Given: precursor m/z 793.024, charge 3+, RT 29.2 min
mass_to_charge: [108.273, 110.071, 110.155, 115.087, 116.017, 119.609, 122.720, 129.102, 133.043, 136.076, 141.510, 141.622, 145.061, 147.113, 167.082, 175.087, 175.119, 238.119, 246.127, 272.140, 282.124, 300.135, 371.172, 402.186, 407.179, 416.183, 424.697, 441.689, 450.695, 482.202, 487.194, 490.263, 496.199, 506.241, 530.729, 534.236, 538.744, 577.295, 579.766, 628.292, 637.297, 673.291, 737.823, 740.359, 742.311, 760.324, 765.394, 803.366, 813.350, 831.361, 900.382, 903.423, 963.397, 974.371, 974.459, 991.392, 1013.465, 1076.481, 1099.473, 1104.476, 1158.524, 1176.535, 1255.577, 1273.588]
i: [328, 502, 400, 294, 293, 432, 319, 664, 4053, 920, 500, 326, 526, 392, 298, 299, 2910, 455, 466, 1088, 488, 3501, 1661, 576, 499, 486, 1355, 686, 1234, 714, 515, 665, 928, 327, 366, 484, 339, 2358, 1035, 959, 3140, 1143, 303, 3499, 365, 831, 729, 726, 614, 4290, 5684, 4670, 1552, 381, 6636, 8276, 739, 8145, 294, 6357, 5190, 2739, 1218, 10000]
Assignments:
133.043: immonium C(cam)
136.076: immonium Y
145.061: b(2)
175.119: y(1)
272.140: internal PW(+15.99)-CO
300.135: internal PW(+15.99)
371.172: internal PW(+15.99)A
407.179: b(9)-H2O++
416.183: b(9)++
487.194: b(10)-H2O++
490.263: y(4)
496.199: b(10)++
534.236: internal PW(+15.99)AY
577.295: y(5)
579.766: y(9)-H2O++
628.292: y(10)-H2O++
637.297: y(10)++
673.291: b(7)
737.823: b(14)++
740.359: y(6)
742.311: b(8)-H2O
760.324: b(8)
803.366: a(9)
813.350: b(9)-H2O
831.361: b(9)
903.423: y(7)
963.397: a(10)
974.371: b(10)-NH3
974.459: y(8)
991.392: b(10)
1076.481: a(11)
1104.476: b(11)
1158.524: y(9)-H2O
1176.535: y(9)
1255.577: y(10)-H2O
1273.588: y(10)
Interpretation: SGAGREDSAC(+57.02)IPW(+15.99)AYYSTVDR 0.90
Theoretical neutral mass: 2376.0441 Da; Intensity explained: 83%; Bonds covered: 13 of 20; Protein's organism: Mus musculus

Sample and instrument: In terms of species, the sample is from Mus musculus. Experimental condition: material: blood plasma. Protease used: trypsin. Fragmentation was done with HCD.